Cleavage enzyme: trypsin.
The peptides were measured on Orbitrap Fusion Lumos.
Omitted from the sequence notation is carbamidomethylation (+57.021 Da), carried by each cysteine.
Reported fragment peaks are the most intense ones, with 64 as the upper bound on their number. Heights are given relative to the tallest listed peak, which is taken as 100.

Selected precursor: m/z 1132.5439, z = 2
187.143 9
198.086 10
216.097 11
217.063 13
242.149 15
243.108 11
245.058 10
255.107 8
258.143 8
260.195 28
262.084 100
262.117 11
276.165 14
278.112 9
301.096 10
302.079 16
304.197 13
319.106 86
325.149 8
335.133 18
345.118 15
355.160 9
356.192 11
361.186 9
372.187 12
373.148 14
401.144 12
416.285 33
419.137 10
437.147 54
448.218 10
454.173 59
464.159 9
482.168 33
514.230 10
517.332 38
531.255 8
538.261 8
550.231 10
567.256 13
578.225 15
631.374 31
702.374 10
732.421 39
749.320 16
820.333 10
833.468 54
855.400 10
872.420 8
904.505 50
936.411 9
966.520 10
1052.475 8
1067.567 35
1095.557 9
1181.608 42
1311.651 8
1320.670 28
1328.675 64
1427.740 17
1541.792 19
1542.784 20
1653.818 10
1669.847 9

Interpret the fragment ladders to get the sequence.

Precursor neutral mass is 2263.073 Da (m/z 1132.5439, charge state 2+).

Reading from the C-terminal end, the y series starts at water plus a proton (19.018):
y2 260.195: +241.177 = a gap consistent with K + L/I
y? 416.285: +156.090 = a gap consistent with R, or G + V
y? 517.332: +101.047 = T
y? 631.374: +114.042 = N
y? 732.421: +101.047 = T
y? 833.468: +101.047 = T
y? 904.505: +71.037 = A
y? 1067.567: +163.062 = Y
y? 1181.608: +114.041 = N
y? 1328.675: +147.067 = F
y? 1427.740: +99.065 = V
y? 1541.792: +114.052 = N
y? 1669.847: +128.055 = Q
From the last y ion up to MH+: 594.23 = unidentified residues

b series read N-terminus first; origin at a proton (1.007):
b2 262.084: +261.077 = a gap consistent with C(+57.02) + T, or M(+15.99) + N
b3 319.106: +57.022 = G
b4 482.168: +163.062 = Y
b? 936.411: +454.243 = unidentified residues

Between the cleavages of b 482.168 and y 1669.847, by the precursor mass: 113.07 = L/I

Putting the steps together: (261.077 Da)GYLQNVFNYATTNT(156.090 Da)(241.177 Da). This is not a full sequence. Leu and Ile weigh the same, so both are written L.

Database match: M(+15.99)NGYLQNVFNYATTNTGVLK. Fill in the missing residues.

- M(+15.99)N: calculated 261.078, observed 261.077
- GV: calculated 156.090, observed 156.090
- LK: calculated 241.179, observed 241.177
Total: 2263.094 Da calculated, 2263.073 Da from the precursor.

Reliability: 99%
Annotation:
b2-CH4SO: 198.086
int TN: 216.097
int LQ: 242.149
int QN: 243.108
b2-NH3: 245.058
b3-CH4SO: 255.107
int TGV: 258.143
y2: 260.195
b2: 262.084
int FN: 262.117
int NY: 278.112
b3-H2O: 301.096
b3-NH3: 302.079
b3: 319.106
int NGY: 335.133
int LQN: 356.192
int NVF: 361.186
int NTGV: 372.187
y4: 416.285
int NGYL: 448.218
a4: 454.173
b4-H2O: 464.159
b4: 482.168
y5: 517.332
b5-CH4SO: 531.255
b5-NH3: 578.225
y6: 631.374
y7: 732.421
y8: 833.468
b8-CH4SO: 872.420
y9: 904.505
b8: 936.411
y10: 1067.567
y11: 1181.608
y12-NH3: 1311.651
y12: 1328.675
y13: 1427.740
y14: 1541.792
y14 isotope: 1542.784
y15: 1669.847